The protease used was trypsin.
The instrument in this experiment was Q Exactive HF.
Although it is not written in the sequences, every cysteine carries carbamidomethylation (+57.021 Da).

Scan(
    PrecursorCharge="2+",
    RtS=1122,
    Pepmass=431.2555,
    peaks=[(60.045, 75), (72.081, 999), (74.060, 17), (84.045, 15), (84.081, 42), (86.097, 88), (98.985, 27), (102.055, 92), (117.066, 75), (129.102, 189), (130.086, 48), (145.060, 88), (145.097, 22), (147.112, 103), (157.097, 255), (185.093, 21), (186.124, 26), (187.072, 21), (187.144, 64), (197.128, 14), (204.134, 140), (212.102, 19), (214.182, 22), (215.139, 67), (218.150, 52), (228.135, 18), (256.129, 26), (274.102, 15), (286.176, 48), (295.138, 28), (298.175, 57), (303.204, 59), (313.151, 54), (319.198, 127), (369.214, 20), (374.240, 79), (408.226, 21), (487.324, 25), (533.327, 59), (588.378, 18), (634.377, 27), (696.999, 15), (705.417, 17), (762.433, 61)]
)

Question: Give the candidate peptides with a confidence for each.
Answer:
1. VGATTLTAK, confident, 99%

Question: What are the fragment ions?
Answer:
immonium V 72.08
immonium T 74.06
immonium K-NH3 84.08
immonium L/I 86.10
a(2) 129.10
y(1)-NH3 130.09
y(1) 147.11
b(2) 157.10
internal TL-CO 187.14
internal TL-H2O 197.13
internal TL 215.14
y(2) 218.15
b(3) 228.14
internal LTA 286.18
y(3) 319.20
y(5) 533.33
y(6) 634.38
y(7) 705.42
y(8) 762.43

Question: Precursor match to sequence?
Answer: Error in ppm: -0.3 (calculated m/z 431.2556).

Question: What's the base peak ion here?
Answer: m/z 72.081 is labelled immonium V, which refers to the immonium ion of valine.

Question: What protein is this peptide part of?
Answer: Formate dehydrogenase alpha subunit (SAMN04488557_0828, A0A1I7MZ81, Hyphomicrobium facile), residues 886 to 894.